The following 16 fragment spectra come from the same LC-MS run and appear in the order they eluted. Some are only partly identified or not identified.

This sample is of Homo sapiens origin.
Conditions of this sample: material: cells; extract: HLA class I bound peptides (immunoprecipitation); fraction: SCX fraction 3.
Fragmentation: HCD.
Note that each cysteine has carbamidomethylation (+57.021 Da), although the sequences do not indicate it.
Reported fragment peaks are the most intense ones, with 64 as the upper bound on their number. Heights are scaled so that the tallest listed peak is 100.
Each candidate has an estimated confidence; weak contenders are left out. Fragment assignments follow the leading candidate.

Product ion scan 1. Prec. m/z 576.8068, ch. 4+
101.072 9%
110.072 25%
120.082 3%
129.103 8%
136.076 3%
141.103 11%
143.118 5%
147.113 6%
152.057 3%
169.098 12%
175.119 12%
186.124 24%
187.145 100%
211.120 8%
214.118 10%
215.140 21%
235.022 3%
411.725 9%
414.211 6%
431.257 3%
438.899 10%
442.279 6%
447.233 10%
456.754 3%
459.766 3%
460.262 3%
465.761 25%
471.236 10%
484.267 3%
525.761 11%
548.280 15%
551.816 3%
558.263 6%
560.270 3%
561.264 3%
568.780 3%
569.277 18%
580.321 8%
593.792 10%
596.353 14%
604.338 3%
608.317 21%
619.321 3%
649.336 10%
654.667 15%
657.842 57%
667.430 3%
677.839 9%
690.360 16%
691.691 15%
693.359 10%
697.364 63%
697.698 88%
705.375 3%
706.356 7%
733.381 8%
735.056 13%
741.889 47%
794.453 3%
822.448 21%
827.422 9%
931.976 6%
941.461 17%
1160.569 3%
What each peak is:
y1 147.113
y7(2+) 465.761
y11(2+) 657.842
y11(3+) 438.899
y12(2+) 693.359
y13(2+) 741.889
y17(2+) 931.976
y19(3+) 697.364
y20(3+) 735.056
b2 215.140
b4 442.279
b6 596.353
b8 822.448
b8(2+) 411.725
y1-H2O 129.103
y7-H2O(2+) 456.754
y11-NH3(2+) 649.336
y13-NH3(2+) 733.381
a2 187.145
a8 794.453
internal-PA-CO 141.103
internal-PA 169.098
imm Q 101.072
y19(3+)+i 697.698
Proposed peptide: TLARPGPEPAPATDERDRVQK [90%]
Precursor mass error: -0.0 ppm
Species: Homo sapiens

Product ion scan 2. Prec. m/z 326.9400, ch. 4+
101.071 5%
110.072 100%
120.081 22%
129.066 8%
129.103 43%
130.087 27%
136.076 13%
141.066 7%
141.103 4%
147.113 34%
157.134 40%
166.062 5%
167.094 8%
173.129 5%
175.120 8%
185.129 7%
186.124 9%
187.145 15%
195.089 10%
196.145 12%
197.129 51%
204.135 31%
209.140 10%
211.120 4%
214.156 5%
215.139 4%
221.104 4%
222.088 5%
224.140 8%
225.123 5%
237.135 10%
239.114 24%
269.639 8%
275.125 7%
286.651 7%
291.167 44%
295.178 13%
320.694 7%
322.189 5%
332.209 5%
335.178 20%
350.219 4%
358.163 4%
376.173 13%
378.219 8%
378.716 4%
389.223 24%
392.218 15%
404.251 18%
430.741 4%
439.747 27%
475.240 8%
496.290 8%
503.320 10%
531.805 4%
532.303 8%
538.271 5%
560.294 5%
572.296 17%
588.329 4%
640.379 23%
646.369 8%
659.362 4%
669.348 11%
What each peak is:
y1 147.113
y2 204.135
y3 291.167
y4 404.251
y5 503.320
y6 640.379
y6(2+) 320.694
y7(2+) 389.223
y8(2+) 439.747
y9(2+) 496.290
y10(2+) 531.805
y1-H2O 129.103
y1-NH3 130.087
y2-H2O 186.124
y8-H2O(2+) 430.741
b2-H2O 224.140
b2-NH3 225.123
b3-H2O 295.178
b6-H2O 646.369
b7-H2O(2+) 392.218
a1 101.071
a2 214.156
precursor-H2O(4+) 322.189
internal-LA-CO 157.134
internal-LA 185.129
internal-IT-CO 187.145
internal-IT-H2O 197.129
internal-HV-CO 209.140
internal-TH-CO 211.120
internal-IT 215.139
internal-TH-H2O 221.104
internal-HV 237.135
internal-TH 239.114
internal-HH 275.125
internal-HVL 350.219
internal-THH-H2O 358.163
internal-THH 376.173
internal-THHV 475.240
imm H 110.072
y10(2+)+i 532.303
Proposed peptide: QLAITHHVLSGK isolated at M+1 [85%] or Q(+0.98)LAITHHVLSGK [5%]
Species: Homo sapiens

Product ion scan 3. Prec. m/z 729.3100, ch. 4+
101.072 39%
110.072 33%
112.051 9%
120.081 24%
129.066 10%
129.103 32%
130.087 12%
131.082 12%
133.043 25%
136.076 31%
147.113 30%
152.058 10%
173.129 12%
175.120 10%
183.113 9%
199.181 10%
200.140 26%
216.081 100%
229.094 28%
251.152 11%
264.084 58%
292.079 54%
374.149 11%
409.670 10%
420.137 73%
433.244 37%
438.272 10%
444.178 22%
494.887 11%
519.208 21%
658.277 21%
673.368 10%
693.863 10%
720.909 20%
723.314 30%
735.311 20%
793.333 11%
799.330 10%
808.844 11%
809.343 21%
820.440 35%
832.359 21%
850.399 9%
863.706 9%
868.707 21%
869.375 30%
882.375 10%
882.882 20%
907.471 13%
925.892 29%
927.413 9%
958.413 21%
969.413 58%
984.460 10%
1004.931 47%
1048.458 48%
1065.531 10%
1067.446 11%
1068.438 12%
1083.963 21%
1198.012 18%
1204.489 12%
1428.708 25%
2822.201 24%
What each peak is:
y1 147.113
y4 433.244
y8 850.399
y10 1067.446
y11 1204.489
y13(2+) 735.311
y14(2+) 808.844
y15(2+) 882.375
y16(2+) 925.892
y17(2+) 969.413
y18(2+) 1004.931
y19(2+) 1048.458
y20(2+) 1083.963
y23(2+) 1198.012
b2 292.079
b3 420.137
b4 519.208
y1-H2O 129.103
y1-NH3 130.087
y2-H2O 200.140
y12-NH3(2+) 658.277
a1 133.043
a2 264.084
internal-GGN 229.094
imm Q 101.072
imm H 110.072
imm F 120.081
y14(2+)+i 809.343
y15(2+)+i 882.882
Proposed peptide: CMQVGGNASASSFFHQHGCSTNDTNAK isolated at M+1 [90%]
Species: Homo sapiens

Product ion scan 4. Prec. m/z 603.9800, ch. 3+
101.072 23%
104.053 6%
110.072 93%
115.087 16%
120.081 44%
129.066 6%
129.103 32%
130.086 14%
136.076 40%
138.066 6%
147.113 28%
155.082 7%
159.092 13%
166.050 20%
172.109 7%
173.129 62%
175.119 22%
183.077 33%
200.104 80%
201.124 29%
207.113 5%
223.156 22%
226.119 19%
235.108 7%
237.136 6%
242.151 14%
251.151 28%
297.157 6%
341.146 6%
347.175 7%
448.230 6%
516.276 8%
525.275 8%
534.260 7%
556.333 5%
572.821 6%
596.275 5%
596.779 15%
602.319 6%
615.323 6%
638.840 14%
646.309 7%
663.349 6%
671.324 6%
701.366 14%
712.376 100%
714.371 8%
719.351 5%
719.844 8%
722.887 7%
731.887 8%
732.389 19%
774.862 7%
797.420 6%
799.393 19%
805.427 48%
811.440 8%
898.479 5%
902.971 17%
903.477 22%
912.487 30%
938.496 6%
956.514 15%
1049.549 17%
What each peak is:
y1 175.119
y6 615.323
y7 712.376
y8 811.440
y9 912.487
y10 1049.549
y10(2+) 525.275
y13(2+) 638.840
y15(2+) 731.887
y16(2+) 805.427
b2 200.104
b3 347.175
y9-NH3(2+) 448.230
y10-H2O(2+) 516.276
y15-H2O(2+) 722.887
b2-NH3 183.077
a2 172.109
internal-AG 129.066
internal-PG 155.082
internal-TV-CO 173.129
internal-TV 201.124
internal-FS-CO 207.113
internal-PQ 226.119
internal-FS 235.108
internal-VH 237.136
internal-PQA 297.157
imm Q 101.072
imm H 110.072
imm F 120.081
y15(2+)+i 732.389
Proposed peptide: AQFSVAGVHTVPGSPQAR isolated at M+1 [90%]
Species: Homo sapiens

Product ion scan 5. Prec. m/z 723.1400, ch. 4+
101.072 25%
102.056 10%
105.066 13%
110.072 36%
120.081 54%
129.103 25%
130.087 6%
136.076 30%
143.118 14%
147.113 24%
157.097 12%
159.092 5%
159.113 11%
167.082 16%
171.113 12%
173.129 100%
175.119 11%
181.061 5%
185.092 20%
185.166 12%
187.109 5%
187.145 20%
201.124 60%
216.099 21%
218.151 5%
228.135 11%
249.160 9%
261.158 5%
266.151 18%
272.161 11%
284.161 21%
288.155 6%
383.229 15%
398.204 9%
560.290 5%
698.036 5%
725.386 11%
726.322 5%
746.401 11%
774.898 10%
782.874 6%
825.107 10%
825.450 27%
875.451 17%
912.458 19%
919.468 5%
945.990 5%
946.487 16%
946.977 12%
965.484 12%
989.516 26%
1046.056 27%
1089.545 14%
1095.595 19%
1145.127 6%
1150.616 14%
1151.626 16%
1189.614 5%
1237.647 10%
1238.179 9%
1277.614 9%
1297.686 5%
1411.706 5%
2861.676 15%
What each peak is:
y1 147.113
y2 218.151
y6 725.386
y10 1150.616
y11 1297.686
y12 1411.706
y13(2+) 774.898
y17(2+) 945.990
y18(2+) 989.516
y19(2+) 1046.056
y20(2+) 1095.595
y21(2+) 1145.127
y23(3+) 825.107
b2 201.124
b3 288.155
y1-H2O 129.103
y1-NH3 130.087
b4-H2O 398.204
a2 173.129
internal-PS-CO 157.097
internal-SV-CO 159.113
internal-PS-H2O 167.082
internal-PS 185.092
internal-SV 187.109
internal-SQ 216.099
internal-VQ 228.135
internal-PSV-H2O 266.151
internal-PSV 284.161
internal-PSVV 383.229
imm Q 101.072
imm E 102.056
imm H 110.072
imm F 120.081
y17(2+)+i 946.487
y10+i 1151.626
Proposed peptide: SLSQPSVVLSGTAIHNFPTVQHQELAK isolated at M+1 [90%]
Species: Homo sapiens

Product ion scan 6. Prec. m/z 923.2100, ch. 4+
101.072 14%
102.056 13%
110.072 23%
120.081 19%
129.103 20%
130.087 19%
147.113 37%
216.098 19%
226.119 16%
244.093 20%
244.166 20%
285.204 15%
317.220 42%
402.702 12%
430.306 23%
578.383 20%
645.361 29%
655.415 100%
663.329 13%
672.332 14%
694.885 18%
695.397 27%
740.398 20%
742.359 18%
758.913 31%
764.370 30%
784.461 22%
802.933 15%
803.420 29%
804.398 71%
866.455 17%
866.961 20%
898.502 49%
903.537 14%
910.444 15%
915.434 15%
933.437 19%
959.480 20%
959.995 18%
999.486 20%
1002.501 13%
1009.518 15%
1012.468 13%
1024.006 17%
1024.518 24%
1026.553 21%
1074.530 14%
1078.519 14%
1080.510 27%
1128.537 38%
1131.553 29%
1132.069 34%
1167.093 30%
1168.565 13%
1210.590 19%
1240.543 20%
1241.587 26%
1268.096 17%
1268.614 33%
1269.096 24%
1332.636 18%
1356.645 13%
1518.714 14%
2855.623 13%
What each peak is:
y1 147.113
y3 317.220
y4 430.306
y6 655.415
y7 784.461
y8 898.502
y9 1026.553
b2 285.204
b5 578.383
b8 903.537
b11(2+) 645.361
b12(2+) 694.885
b14(2+) 802.933
b15(2+) 866.961
b17(2+) 959.995
b18(2+) 1024.518
b20(2+) 1132.069
b23(2+) 1268.614
b24(2+) 1332.636
b27(3+) 1012.468
y1-H2O 129.103
y1-NH3 130.087
y9-NH3 1009.518
internal-SQ 216.098
internal-PQ 226.119
internal-DQ 244.093
imm Q 101.072
imm E 102.056
Proposed peptide: RKPPVPLDWAEVQ(+0.98)SQGEETNASDQQNEPQLGLK [45%] or RKPPVPLDWAEVQSQ(+0.98)GEETNASDQQNEPQLGLK [35%] or RKPPVPLDWAEVQSQGEETNASDQQNEPQLGLK isolated at M+1 [10%] or RKPPVPLDWAEVQSQGEETNASDQ(+0.98)QNEPQLGLK [5%]
Species: Homo sapiens

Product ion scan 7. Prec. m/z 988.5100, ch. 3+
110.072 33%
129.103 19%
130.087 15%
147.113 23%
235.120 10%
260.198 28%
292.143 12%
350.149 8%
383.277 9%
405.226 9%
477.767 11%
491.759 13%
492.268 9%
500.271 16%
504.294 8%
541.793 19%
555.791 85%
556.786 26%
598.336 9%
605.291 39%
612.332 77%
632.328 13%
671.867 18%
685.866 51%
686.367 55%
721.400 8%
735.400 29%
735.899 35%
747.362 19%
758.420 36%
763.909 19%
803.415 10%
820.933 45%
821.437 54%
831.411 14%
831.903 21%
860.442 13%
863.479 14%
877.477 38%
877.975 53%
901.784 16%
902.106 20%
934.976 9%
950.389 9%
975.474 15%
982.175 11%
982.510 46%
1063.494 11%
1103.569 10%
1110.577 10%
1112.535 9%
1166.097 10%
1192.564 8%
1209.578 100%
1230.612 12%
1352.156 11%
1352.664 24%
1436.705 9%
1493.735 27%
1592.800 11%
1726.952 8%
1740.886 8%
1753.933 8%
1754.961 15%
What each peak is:
y1 147.113
y2 260.198
y5 632.328
y6 747.362
y7 860.442
y8 975.474
y9 1112.535
y10 1209.578
y10(2+) 605.291
y12 1436.705
y13 1493.735
y14 1592.800
b3 383.277
b6 758.420
b8 982.510
b8(2+) 491.759
b9 1110.577
b9(2+) 555.791
b10(2+) 612.332
b11(2+) 685.866
b12(2+) 735.400
b13(2+) 763.909
b14(2+) 820.933
b15 1753.933
b15(2+) 877.477
b20(2+) 1166.097
b21(2+) 1230.612
b23(2+) 1352.156
y1-H2O 129.103
y1-NH3 130.087
y10-NH3 1192.564
precursor-H2O(3+) 982.175
internal-PH 235.120
internal-PHD 350.149
imm H 110.072
b11(2+)+i 686.367
b12(2+)+i 735.899
b14(2+)+i 821.437
b15(2+)+i 877.975
b23(2+)+i 1352.664
Proposed peptide: IIRYPDSHQLFVGNLPHDIDENELK isolated at M+1 [90%]
Species: Homo sapiens

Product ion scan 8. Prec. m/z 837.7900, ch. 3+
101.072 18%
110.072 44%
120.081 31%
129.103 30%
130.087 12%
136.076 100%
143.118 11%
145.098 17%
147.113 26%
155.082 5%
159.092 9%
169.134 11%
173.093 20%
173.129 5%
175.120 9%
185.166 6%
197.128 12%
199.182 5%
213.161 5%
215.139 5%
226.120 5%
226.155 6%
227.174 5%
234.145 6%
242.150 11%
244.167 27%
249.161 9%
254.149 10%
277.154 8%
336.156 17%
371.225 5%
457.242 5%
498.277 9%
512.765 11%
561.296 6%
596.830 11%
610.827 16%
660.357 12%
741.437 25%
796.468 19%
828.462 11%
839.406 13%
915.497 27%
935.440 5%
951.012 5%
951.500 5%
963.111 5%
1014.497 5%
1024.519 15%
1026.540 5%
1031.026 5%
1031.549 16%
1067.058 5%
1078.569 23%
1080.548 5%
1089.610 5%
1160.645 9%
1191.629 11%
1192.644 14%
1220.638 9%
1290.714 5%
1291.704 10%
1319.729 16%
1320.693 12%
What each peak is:
y1 147.113
y2 244.167
y7 741.437
y7(2+) 371.225
y8 828.462
y9 915.497
y10 1078.569
y11 1191.629
y12 1290.714
y18(2+) 1031.549
b2 173.093
b3 336.156
b8 1024.519
b8(2+) 512.765
b9(2+) 561.296
b10 1220.638
b10(2+) 610.827
b11 1319.729
b11(2+) 660.357
y1-H2O 129.103
y1-NH3 130.087
y2-H2O 226.155
y20-H2O(2+) 1160.645
b2-H2O 155.082
a2 145.098
a10 1192.644
internal-PV-CO 169.134
internal-VI-CO 185.166
internal-PV 197.128
internal-VI 213.161
internal-QP 226.120
internal-LQ 242.150
internal-YL-CO 249.161
internal-PGV 254.149
internal-YL 277.154
internal-PGVML 498.277
imm Q 101.072
imm Y 136.076
Proposed peptide: TAYLQYRQPVVIYSSPGVMLPK isolated at M+1 [90%]
Species: Homo sapiens

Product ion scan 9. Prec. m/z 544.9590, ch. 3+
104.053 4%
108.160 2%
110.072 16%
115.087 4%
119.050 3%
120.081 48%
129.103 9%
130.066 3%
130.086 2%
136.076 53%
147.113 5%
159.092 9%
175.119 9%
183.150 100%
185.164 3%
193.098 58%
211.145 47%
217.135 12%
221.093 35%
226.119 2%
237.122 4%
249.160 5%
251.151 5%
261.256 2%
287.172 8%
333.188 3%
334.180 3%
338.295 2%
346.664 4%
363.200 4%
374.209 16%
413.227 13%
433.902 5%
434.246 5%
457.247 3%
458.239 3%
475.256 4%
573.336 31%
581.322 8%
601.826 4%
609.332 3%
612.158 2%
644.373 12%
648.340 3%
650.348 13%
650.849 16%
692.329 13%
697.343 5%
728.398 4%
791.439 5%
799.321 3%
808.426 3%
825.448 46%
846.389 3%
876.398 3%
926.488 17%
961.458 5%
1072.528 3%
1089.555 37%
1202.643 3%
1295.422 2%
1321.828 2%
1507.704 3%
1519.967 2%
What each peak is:
y1 147.113
y4 581.322
y5 728.398
y6 825.448
y6(2+) 413.227
y7 926.488
y8 1089.555
y9 1202.643
y9(2+) 601.826
y10(2+) 650.348
y10(3+) 433.902
b2 221.093
b3 334.180
b7 808.426
y1-H2O 129.103
y1-NH3 130.086
y8-NH3 1072.528
a2 193.098
internal-IP-CO 183.150
internal-IP 211.145
internal-YIP 374.209
internal-PIYT 475.256
imm M 104.053
imm F 120.081
imm Y 136.076
y10(2+)+i 650.849
Proposed peptide: GYIPIYTPFFMRK [99%]
Precursor mass error: +1.1 ppm
Species: Homo sapiens

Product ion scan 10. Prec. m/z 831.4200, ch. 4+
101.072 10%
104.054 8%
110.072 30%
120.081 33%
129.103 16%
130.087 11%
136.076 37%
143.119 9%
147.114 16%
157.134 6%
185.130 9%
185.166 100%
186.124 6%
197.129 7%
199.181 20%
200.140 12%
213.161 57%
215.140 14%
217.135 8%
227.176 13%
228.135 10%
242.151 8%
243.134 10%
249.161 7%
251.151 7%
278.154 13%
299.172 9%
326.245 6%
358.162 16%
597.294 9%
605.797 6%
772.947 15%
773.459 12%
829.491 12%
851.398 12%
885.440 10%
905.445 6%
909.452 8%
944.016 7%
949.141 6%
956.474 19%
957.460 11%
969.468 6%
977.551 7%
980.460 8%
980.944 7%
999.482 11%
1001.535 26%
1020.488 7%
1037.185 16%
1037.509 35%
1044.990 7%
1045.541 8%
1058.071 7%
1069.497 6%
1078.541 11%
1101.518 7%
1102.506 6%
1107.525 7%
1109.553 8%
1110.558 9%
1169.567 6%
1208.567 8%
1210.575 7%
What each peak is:
y1 147.114
y2 278.154
y8 1020.488
y9 1107.525
y10 1208.567
y19(2+) 1169.567
y24(3+) 956.474
y25(3+) 999.482
y26(3+) 1037.185
b2 213.161
b3 326.245
y1-H2O 129.103
y1-NH3 130.087
a2 185.166
internal-TI-H2O 197.129
internal-IL-CO 199.181
internal-TI 215.140
internal-IL 227.176
internal-LE 243.134
internal-LH 251.151
internal-LED 358.162
imm Q 101.072
imm M 104.054
imm H 110.072
imm F 120.081
imm Y 136.076
Proposed peptide: VILEDVAMLHIKPDQFTYTSDHFETIMK isolated at M+1 [85%] or something unlisted [15%]
Species: Homo sapiens

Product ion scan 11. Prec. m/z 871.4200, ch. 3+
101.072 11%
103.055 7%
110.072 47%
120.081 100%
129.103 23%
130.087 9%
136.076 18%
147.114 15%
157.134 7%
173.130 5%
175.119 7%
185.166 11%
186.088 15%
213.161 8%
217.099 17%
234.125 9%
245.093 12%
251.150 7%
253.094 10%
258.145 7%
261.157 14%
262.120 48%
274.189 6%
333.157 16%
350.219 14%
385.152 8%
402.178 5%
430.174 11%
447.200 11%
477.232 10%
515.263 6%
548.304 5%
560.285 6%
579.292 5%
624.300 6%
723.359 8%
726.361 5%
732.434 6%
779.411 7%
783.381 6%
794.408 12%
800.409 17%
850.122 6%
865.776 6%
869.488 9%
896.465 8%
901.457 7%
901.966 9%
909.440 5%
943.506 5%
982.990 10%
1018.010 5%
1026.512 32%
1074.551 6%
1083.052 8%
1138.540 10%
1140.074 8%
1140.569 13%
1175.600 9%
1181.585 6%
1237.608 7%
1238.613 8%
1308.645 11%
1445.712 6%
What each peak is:
y1 147.114
y2 261.157
y4 477.232
y5 624.300
y7 794.408
y8 909.440
y10 1138.540
y11 1237.608
y12 1308.645
y13 1445.712
y13(2+) 723.359
y17(2+) 901.457
y18(2+) 982.990
y19(2+) 1026.512
y20(2+) 1083.052
y21(2+) 1140.074
y22(2+) 1175.600
b2 262.120
b3 333.157
b4 447.200
b5 560.285
y1-H2O 129.103
y1-NH3 130.087
y20-NH3(2+) 1074.551
b2-NH3 245.093
b4-NH3 430.174
a2 234.125
internal-VL-CO 185.166
internal-NA 186.088
internal-VL 213.161
internal-LH 251.150
internal-VLH 350.219
imm Q 101.072
imm H 110.072
imm F 120.081
imm Y 136.076
y17(2+)+i 901.966
y21(2+)+i 1140.569
y11+i 1238.613
Proposed peptide: FNANISYSGVLHAVTQDGLFSENK isolated at M+1 [90%]
Species: Homo sapiens

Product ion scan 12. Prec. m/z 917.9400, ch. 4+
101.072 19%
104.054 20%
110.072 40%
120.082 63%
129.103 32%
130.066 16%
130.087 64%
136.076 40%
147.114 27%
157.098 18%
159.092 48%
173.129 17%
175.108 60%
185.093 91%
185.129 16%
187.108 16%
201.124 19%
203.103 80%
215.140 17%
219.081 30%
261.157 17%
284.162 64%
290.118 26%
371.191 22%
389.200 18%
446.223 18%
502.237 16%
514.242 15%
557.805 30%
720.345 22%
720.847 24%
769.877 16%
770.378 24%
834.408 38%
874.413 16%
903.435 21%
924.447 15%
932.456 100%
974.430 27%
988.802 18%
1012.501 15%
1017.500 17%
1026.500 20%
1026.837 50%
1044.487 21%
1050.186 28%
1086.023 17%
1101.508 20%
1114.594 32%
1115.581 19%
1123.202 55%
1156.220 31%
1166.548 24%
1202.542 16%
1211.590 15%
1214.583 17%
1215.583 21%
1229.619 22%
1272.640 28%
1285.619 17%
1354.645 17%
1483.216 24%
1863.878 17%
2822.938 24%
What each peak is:
y1 147.114
y2 261.157
y10 1114.594
y10(2+) 557.805
y11 1229.619
y16 1863.878
y16(2+) 932.456
y18(2+) 1017.500
y19(2+) 1086.023
y21(2+) 1215.583
y25(3+) 988.802
y26(3+) 1026.500
y27(3+) 1050.186
b2 203.103
b4 389.200
y1-H2O 129.103
y1-NH3 130.087
y11-H2O 1211.590
b2-H2O 185.093
b3-H2O 284.162
b4-H2O 371.191
b5-H2O 502.237
a2 175.108
internal-TV-CO 173.129
internal-AL 185.129
internal-VS 187.108
internal-TV 201.124
internal-TL 215.140
internal-SM 219.081
internal-SMA 290.118
imm Q 101.072
imm M 104.054
imm H 110.072
imm Y 136.076
y26(3+)+i 1026.837
Proposed peptide: TTVSMALEEYLVCHGIPCYTLDGDNIRQGLNK isolated at M+1 [90%]
Species: Homo sapiens

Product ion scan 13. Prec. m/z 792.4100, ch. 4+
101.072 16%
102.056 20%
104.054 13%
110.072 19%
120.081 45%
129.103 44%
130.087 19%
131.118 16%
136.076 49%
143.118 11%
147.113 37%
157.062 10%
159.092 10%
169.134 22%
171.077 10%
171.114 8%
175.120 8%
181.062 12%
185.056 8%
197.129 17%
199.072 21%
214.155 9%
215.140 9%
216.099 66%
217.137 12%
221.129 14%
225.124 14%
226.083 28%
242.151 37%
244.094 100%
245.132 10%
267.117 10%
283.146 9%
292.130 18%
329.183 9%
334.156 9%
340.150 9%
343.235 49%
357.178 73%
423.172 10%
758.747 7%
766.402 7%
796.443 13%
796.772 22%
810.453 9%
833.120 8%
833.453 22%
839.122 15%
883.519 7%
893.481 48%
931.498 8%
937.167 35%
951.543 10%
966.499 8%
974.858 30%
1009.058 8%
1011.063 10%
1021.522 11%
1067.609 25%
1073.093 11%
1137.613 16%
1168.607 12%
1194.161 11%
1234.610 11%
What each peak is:
y1 147.113
y3 343.235
y16(2+) 951.543
y17(2+) 1009.058
y18(2+) 1073.093
y19(2+) 1137.613
y19(3+) 758.747
y20(2+) 1194.161
y20(3+) 796.443
y21(3+) 839.122
y22(3+) 893.481
y23(3+) 937.167
y24(3+) 974.858
b2 244.094
b3 357.178
b20(2+) 1234.610
y1-H2O 129.103
y1-NH3 130.087
b2-H2O 226.083
b3-NH3 340.150
a2 216.099
a3 329.183
internal-PV-CO 169.134
internal-PV 197.129
internal-QL-CO 214.155
internal-LM-CO 217.137
internal-QL 242.151
internal-LM 245.132
internal-YQ 292.130
internal-MYQ 423.172
imm Q 101.072
imm E 102.056
imm M 104.054
imm H 110.072
imm Y 136.076
y20(3+)+i 796.772
Proposed peptide: NELMYQLEQDHDLQAILQERELLPVK isolated at M+1 [60%] or NELMYQ(+0.98)LEQDHDLQAILQERELLPVK [30%]
Species: Homo sapiens

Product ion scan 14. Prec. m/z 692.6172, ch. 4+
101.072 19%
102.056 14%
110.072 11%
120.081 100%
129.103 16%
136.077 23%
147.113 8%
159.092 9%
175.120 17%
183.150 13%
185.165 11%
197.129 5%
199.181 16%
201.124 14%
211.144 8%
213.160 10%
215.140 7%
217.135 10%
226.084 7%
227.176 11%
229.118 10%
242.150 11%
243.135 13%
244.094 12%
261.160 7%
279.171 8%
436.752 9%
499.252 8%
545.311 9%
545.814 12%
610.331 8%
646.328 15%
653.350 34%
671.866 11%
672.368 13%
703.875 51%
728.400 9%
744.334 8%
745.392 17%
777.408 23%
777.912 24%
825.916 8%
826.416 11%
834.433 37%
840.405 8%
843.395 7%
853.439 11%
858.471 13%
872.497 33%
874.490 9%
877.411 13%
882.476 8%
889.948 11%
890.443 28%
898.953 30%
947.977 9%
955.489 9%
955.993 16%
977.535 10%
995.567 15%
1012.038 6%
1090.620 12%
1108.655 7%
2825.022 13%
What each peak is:
y1 175.120
y9(2+) 545.311
y11(2+) 653.350
y12(2+) 703.875
y13(2+) 777.408
y14(2+) 834.433
y15(2+) 898.953
y16(2+) 955.489
y17(2+) 1012.038
b5 499.252
b6 646.328
b7 745.392
b8 858.471
y14-NH3(2+) 825.916
y15-H2O(2+) 889.948
y15-NH3(2+) 890.443
a2 129.103
internal-VL-CO 185.165
internal-LL-CO 199.181
internal-VL 213.160
internal-LE-CO 215.140
internal-LL 227.176
internal-LE 243.135
internal-QD 244.094
internal-FI 261.160
imm Q 101.072
imm E 102.056
imm F 120.081
y9(2+)+i 545.814
y13(2+)+i 777.912
y14-NH3(2+)+i 826.416
y16(2+)+i 955.993
Proposed peptide: VGVQDFVLLENFTSEAAFIENLRR [90%]
Precursor mass error: +2.0 ppm
Species: Homo sapiens

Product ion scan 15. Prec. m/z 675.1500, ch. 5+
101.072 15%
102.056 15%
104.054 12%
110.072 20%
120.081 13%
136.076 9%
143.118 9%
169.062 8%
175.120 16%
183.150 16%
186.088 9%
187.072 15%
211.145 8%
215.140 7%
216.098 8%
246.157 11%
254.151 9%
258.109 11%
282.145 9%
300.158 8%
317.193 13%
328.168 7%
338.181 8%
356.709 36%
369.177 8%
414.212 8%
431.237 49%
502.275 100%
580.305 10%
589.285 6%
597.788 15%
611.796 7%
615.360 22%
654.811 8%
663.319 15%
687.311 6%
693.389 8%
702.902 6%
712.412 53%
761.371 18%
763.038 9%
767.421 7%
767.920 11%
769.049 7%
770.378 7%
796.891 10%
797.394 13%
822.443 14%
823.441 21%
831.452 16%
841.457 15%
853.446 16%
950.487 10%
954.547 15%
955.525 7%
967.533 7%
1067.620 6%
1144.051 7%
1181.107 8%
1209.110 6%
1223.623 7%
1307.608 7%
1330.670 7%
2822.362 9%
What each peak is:
y1 175.120
y2 246.157
y3 317.193
y4 431.237
y5 502.275
y6 615.360
y7 712.412
y7(2+) 356.709
y8 841.457
y9 954.547
y10 1067.620
y13(2+) 702.902
y14(2+) 767.421
y18(2+) 967.533
b2 187.072
b3 300.158
b11(2+) 597.788
b12(2+) 663.319
b14(2+) 770.378
b21(3+) 769.049
b24(2+) 1330.670
y4-NH3 414.212
y8-H2O 823.441
b2-H2O 169.062
b3-H2O 282.145
b4-H2O 369.177
b11-NH3(2+) 589.285
b12-H2O 1307.608
b12-NH3(2+) 654.811
b14-H2O(2+) 761.371
b15-H2O(2+) 796.891
b15-NH3(2+) 797.394
b21-H2O(2+) 1144.051
a1 102.056
internal-PL-CO 183.150
internal-AN 186.088
internal-PL 211.145
internal-LT 215.140
internal-SQ 216.098
internal-QE 258.109
internal-ISH 338.181
imm Q 101.072
imm M 104.054
imm H 110.072
y14(2+)+i 767.920
Proposed peptide: EGISQEALHTQMLTAVQ(+0.98)EISHLIEPLANAAR [55%] or EGISQEALHTQMLTAVQEISHLIEPLANAAR isolated at M+1 [45%]
Species: Homo sapiens

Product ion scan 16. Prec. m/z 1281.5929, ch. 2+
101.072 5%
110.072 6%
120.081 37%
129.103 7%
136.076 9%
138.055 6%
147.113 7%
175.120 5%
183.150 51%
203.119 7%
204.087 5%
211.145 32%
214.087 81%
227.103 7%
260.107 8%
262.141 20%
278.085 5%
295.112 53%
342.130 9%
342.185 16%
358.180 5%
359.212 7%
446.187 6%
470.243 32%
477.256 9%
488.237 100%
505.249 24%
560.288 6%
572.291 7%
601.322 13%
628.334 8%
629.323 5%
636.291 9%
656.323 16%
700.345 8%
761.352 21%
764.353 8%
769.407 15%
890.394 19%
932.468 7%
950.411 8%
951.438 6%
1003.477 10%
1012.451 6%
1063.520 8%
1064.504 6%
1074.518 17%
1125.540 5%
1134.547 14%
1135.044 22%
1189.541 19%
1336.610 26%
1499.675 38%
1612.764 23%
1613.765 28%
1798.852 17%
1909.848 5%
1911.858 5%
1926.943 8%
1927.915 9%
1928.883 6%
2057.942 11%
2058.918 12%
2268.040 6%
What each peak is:
y1 147.113
y2 262.141
y4 488.237
y5 601.322
y6 761.352
y7 890.394
y8 1003.477
y9 1074.518
y10 1189.541
y11 1336.610
y12 1499.675
y13 1612.764
y14 1798.852
y16 2057.942
y18(2+) 1134.547
b2 295.112
b4 505.249
b5 636.291
b6 764.353
b8 1063.520
y1-H2O 129.103
y18-H2O(2+) 1125.540
b5-CH4SO 572.291
a4 477.256
internal-PI-CO 183.150
internal-PI 211.145
internal-PE 227.103
internal-MQ 260.107
internal-PED 342.130
internal-PIM 342.185
internal-M(+15.99)PI 358.180
internal-MQW 446.187
internal-PIMQ 470.243
internal-PIMQW 656.323
internal-PIMQWL 769.407
imm Q 101.072
imm F 120.081
imm Y 136.076
y18(2+)+i 1135.044
y13+i 1613.765
Proposed peptide: FM(+15.99)PIMQWLYFDALECLPEDK [99%]
Precursor mass error: +1.2 ppm
Species: Homo sapiens